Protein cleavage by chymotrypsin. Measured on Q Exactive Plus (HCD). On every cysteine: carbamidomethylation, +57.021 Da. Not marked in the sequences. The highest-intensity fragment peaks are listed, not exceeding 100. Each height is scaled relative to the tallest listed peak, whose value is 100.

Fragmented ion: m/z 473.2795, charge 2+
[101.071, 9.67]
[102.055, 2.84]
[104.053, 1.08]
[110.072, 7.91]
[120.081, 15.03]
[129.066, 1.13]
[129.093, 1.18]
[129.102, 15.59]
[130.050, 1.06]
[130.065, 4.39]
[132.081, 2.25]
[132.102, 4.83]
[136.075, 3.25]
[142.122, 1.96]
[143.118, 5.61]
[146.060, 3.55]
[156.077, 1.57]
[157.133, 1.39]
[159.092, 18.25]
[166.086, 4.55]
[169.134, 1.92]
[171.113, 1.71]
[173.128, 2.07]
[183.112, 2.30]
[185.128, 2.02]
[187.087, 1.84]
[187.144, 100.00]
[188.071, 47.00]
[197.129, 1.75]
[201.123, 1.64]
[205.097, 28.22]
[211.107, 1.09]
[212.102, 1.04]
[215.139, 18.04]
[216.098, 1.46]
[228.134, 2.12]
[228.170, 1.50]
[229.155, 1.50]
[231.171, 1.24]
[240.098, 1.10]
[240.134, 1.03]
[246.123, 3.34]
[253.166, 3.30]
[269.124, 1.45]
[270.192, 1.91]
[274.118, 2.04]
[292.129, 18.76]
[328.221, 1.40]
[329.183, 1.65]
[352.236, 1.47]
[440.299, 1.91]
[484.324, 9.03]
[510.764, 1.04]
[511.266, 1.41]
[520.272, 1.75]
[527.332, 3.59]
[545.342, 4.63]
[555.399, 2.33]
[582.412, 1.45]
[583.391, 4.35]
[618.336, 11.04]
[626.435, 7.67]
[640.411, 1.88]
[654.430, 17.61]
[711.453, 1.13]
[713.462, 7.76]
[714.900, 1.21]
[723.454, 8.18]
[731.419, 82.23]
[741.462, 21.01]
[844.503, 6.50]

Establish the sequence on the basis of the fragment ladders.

Precursor m/z 473.2795 at 2+ works out to 944.544 Da neutral mass.

y series, read from the C-terminus, starting from water plus a proton (19.018):
y1 205.097: +186.079 = W
y2 292.129: +87.032 = S
y 618.336: +326.207 = a stretch that the mass alone does not identify
y 731.419: +113.083 = L/I
y 844.503: +113.084 = L/I
From the final y ion to the whole peptide (MH+): 101.05 = T

Starting from a proton (1.007), the b series reads from the N-terminus:
b2 215.139: +214.132 = a gap that could be L/I + T
b3 328.221: +113.082 = L/I
b4 484.324: +156.103 = R
b5 583.391: +99.067 = V
b6 654.430: +71.039 = A
b7 741.462: +87.032 = S
The gap from the last b ion to the whole peptide (MH+, less water) is 186.08, which corresponds to W

Match = TLLRVASW, mass (calc.) = 944.544 Da. Note that the steps do not separate L from I.

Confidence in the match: confident
Assigned peaks:
ion	m/z
a2+	187.14
y6+	731.42
y1+	205.10
b7+	741.46
y2+	292.13
imm. W	159.09
b2+	215.14
b6+	654.43
y5+	618.34
b4+	484.32
b7-H2O+	723.45
a7+	713.46
a6+	626.44
y7+	844.50
internal-VA-CO	143.12
b5+	583.39
a5+	555.40
y2-H2O+	274.12
internal-LR	270.19
internal-LRVA	440.30
y1-H2O+	187.09
b2-H2O+	197.13
internal-VA	171.11
b3+	328.22